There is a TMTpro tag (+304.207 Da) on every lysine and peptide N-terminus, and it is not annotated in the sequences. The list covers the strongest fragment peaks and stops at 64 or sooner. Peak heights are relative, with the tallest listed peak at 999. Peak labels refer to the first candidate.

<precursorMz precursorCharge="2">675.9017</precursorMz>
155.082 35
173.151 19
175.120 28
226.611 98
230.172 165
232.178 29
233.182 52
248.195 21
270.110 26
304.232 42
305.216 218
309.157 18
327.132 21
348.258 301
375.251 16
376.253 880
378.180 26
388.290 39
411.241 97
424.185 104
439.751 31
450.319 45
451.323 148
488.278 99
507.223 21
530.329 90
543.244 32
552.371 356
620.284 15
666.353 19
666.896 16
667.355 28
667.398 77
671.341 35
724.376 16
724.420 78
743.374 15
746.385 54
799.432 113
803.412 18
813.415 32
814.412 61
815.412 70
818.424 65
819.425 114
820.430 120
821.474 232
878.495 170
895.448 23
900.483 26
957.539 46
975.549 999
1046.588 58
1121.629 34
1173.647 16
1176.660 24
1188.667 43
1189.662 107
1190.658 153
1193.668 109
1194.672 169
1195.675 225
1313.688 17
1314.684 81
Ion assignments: y1 = 451.323; y2 = 552.371; y3 = 667.398; y4 = 724.420; y5 = 821.474; y5++ = 411.241; y6 = 878.495; y6++ = 439.751; y7 = 975.549; y7++ = 488.278; b1 = 376.253; b3 = 530.329; b6 = 799.432; b7 = 900.483; y7-H2O = 957.539; a1 = 348.258; precursor-H2O++ = 666.896; PG internal = 155.082; PGD internal = 270.110; PGPG internal = 309.157; GPGD internal = 327.132; PGPGD internal = 424.185; tag ion = 305.216
Sequences that fit: {"APGPGDTK": "confident"}
Modifications: only the fixed ones
Molecular formula: C47[13C]14H101N11[15N]4O18
Precursor error: +6.5 ppm
Share of listed intensity explained: 64%
Taxon: Mus musculus
Order taken from the database: none

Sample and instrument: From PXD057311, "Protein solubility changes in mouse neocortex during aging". This one is from Mus musculus. Sample details: run type: fraction series; material: neocortex; fraction: basic pH fraction 64. The digestion used trypsin. Fragmentation was carried out by HCD, with Orbitrap Exploris 480 as the instrument.